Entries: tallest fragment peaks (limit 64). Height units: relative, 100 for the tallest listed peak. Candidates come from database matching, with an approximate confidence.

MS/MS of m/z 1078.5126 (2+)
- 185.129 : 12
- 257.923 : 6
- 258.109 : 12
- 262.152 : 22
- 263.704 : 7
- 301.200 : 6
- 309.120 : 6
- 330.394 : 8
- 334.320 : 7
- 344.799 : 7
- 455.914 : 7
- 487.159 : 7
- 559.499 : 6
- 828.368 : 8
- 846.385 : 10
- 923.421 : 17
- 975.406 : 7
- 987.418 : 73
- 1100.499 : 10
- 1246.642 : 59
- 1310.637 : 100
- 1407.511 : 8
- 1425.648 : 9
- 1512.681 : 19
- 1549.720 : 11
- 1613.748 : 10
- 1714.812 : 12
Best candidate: LAEQTTSDPLIAQM(ox)YTDSR (almost certain, 99%)
Elemental formula: C90H146N24O35S
Monoisotopic mass: 2155.0103 Da
Precursor mass error: +0.2 ppm
Matched intensity: 80%
Bonds covered: 9 of 18
Source protein: Methyl-accepting chemotaxis protein Aer (aer, Q9I3F6)
Species: Pseudomonas aeruginosa
Measured neutral mass: 2155.011 Da
Residues whose order the peaks leave open: L1-A2, E3-Q4, P9-L10, A12-D17, S18-R19
Annotated peaks: 185.129 b2; 258.109 int. EQ; 262.152 y2; 828.368 b8-H2O; 846.385 b8; 923.421 y8-CH4SO; 987.418 y8; 1100.499 y9; 1246.642 y11-CH4SO; 1310.637 y11; 1425.648 y12; 1512.681 y13; 1613.748 y14; 1714.812 y15

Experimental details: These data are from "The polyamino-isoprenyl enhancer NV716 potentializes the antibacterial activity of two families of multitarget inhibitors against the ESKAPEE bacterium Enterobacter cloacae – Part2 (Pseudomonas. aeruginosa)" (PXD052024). Species sampled: Pseudomonas aeruginosa BWHPSA046. The sample: strain: PAO1; material: total cell lysate; extract: streptavidin enrichment of desthiobiotin-clicked proteins. The sample was digested using trypsin. What were the spectra measured on? Q Exactive Plus. These are deconvoluted peaks, so an ion of higher charge, the precursor included, can appear at its 1+ m/z.